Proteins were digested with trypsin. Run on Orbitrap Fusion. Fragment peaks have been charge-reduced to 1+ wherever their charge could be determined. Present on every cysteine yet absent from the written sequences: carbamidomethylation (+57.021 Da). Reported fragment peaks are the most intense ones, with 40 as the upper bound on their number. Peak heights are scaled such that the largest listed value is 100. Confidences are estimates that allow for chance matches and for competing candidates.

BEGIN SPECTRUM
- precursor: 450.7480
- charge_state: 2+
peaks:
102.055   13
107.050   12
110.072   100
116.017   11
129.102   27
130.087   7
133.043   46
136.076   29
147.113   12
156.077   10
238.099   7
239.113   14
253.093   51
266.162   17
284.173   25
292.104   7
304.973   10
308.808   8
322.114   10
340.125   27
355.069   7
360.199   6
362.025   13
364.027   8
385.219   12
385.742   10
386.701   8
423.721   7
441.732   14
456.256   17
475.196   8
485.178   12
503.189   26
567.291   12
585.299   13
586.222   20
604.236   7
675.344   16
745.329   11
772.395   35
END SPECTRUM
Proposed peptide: KPSIDNAR - high
Chemical formula: C37H65N13O13 | Calculated monoisotopic mass: 899.4825 Da | Precursor mass error: -1.1 ppm | Cleavages seen: 3 of 7 | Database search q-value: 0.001 | Neutral mass: 899.481 Da | Stretches of unproven order: S3-D5, N6-R8
Labelled peaks:
772.40	y7
675.34	y6
386.70	y7(2+)
360.20	y3